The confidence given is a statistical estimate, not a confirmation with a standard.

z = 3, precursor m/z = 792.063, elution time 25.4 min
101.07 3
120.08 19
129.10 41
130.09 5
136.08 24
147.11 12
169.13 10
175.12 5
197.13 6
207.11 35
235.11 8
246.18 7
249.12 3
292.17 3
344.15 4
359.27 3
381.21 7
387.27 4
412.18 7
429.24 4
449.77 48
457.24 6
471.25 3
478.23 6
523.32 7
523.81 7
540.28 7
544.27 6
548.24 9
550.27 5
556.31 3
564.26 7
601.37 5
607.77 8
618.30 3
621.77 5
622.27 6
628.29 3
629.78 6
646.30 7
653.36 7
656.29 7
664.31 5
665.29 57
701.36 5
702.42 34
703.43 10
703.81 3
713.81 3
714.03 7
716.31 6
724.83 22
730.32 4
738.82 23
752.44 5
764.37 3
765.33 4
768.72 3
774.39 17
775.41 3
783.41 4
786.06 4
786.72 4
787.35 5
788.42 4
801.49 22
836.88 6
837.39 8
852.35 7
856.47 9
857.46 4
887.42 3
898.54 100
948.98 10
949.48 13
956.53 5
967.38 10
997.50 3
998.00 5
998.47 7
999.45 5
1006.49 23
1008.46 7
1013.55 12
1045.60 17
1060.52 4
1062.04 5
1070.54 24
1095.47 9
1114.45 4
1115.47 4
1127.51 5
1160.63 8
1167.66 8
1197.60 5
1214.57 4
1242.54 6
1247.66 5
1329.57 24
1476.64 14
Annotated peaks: y1+ at 147.11, y2+ at 246.18, y3+ at 359.27, y5+ at 601.37, y6+ at 702.42, y7+ at 801.49, y8+ at 898.54, y8++ at 449.77, y9+ at 1045.60, y10+ at 1160.63, y11+ at 1247.66, y16++ at 948.98, y17++ at 1006.49, y18++ at 1070.54, y18+++ at 714.03, b2+ at 235.11, b4+ at 478.23, b8+ at 998.47, b9+ at 1127.51, b9++ at 564.26, b10++ at 607.77, b11+ at 1329.57, b11++ at 665.29, b12+ at 1476.64, b12++ at 738.82, b13++ at 787.35, b14++ at 836.88, b17++ at 1008.46, y1-H2O+ at 129.10, y1-NH3+ at 130.09, b5-NH3+ at 548.24, b11-H2O++ at 656.29, b12-NH3++ at 730.32, b17-H2O++ at 999.45, a2+ at 207.11, precursor-H2O+++ at 786.06, internal PV-CO at 169.13, internal PV at 197.13, internal YK at 292.17, internal TNQ at 344.15, internal TNQL at 457.24, internal PVTNQ at 540.28, internal PVTNQL at 653.36, Q immonium at 101.07, F immonium at 120.08, Y immonium at 136.08, b14++ 13C at 837.39, y16++ 13C at 949.48
Best candidate: AYKDSRYNESDFPVTNQLVK
Match probability: 0.99
Could also be: none close
Matched intensity: 71%; Bond coverage: 14 of 19; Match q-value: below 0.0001; Protein match: DegT/DnrJ/EryC1/StrS aminotransferase (Celly_1620, F0RAA0); Position in protein: 331-350; Taxon: Cellulophaga lytica; Measured neutral mass: 2373.167 Da; Order not shown by the fragments: A1-Y2, S5-N8, N16-Q17

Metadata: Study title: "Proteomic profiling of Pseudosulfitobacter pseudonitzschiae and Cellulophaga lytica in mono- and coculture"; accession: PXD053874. Species listed for the study: Cellulophaga lytica and Pseudosulfitobacter pseudonitzschiae. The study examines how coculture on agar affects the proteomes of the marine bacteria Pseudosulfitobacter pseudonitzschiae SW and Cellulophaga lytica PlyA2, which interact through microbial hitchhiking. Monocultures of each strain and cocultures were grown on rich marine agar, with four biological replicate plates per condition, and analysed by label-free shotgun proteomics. Sample details: material: cells from agar colonies; medium: RMAR agar (1.2% agar). Proteolytic enzyme: trypsin. The spectra come from Orbitrap Exploris 480, and fragmentation was by HCD.